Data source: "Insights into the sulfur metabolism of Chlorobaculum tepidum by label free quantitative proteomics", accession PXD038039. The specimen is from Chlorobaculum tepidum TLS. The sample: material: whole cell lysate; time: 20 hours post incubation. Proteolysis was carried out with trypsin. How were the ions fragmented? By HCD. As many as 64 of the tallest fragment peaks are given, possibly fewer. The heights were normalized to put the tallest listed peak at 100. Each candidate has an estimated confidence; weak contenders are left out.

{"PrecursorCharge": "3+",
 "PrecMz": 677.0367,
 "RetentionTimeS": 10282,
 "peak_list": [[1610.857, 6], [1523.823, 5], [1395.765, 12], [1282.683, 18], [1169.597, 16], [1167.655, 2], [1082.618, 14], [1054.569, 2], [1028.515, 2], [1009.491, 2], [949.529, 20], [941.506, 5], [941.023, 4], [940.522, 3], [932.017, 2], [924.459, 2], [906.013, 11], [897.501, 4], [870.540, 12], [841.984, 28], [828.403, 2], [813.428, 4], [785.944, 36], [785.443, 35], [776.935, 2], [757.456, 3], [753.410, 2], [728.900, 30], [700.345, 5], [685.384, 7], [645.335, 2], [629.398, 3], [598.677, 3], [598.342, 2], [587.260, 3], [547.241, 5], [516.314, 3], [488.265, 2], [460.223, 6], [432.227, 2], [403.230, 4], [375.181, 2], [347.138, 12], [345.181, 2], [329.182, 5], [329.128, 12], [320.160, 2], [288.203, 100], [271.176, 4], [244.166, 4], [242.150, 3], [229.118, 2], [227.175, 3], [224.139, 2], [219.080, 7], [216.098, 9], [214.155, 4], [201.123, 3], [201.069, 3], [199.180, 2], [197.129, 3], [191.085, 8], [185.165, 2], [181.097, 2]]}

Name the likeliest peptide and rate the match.
MSQLLSMRPDLQILDIR (99%)

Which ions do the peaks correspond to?
y2+ = 288.203; y13++ iso1 = 785.944; y13++ = 785.443; y12++ = 728.900; y14++ = 841.984; y16++ = 949.529; y9+ = 1082.618; b3-H2O+ = 329.128; b3+ = 347.138; y7+ = 870.540; y15++ = 906.013; SQ internal = 216.098; a2+ = 191.085; y11++ = 685.384; b2+ = 219.080; b4+ = 460.223; SQL internal = 329.182; QL-CO internal = 214.155; y2-NH3+ = 271.176; y15-NH3++ = 897.501; y3+ = 403.230; y16-NH3++ = 941.023; QL internal = 242.150; y6+ = 757.456; y4+ = 516.314; y5+ = 629.398; LS internal = 201.123; y16-H2O++ = 940.522; LL internal = 227.175; b2-H2O+ = 201.069; LL-CO internal = 199.180; y13-NH3++ = 776.935; a4+ = 432.227; SMR internal = 375.181; DL internal = 229.118; LSMR internal = 488.265